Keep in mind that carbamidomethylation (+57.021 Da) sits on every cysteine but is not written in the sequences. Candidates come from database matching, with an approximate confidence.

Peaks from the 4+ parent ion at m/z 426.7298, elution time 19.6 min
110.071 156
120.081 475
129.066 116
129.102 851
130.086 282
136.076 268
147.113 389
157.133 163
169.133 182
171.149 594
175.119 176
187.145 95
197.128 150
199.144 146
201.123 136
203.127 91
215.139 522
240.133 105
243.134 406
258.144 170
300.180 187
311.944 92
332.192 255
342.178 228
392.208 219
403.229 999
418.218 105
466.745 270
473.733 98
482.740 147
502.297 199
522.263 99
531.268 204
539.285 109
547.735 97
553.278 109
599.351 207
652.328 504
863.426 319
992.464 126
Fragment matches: y1 147.113, y3 332.192, y4 403.229, y5 502.297, y6 599.351, y6++ 300.180, y9++ 466.745, b2 243.134, b7+++ 258.144, b10++ 553.278, y1-H2O 129.102, y1-NH3 130.086, a2 215.139, internal AG 129.066, internal PV-CO 169.133, internal PV 197.128, Imm-F 120.081
Proposed peptides:
#1 IESEKGKDAFPVAGQK	90%
PTMs: none | Chemical formula: C75H122N20O25 | Calculated mass: 1702.8890 Da | Error: +0.6 ppm | Matched intensity: 57% | Backbone bonds with an ion: 7 of 15 | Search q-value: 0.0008 | Protein: UV excision repair protein RAD23 homolog B (RAD23B, P54727) | Protein positions: 30-45 | Taxon: Homo sapiens

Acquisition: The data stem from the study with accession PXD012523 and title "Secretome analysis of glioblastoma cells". Source organism: Homo sapiens. Conditions of this sample: strain: LN308 glioblastoma cell line; material: conditioned medium (secretome); medium: serum-free DMEM; extract: ethanol-precipitated proteins, tryptic digest. The sample was digested using trypsin. Mass spectrometer Q Exactive, fragmentation HCD.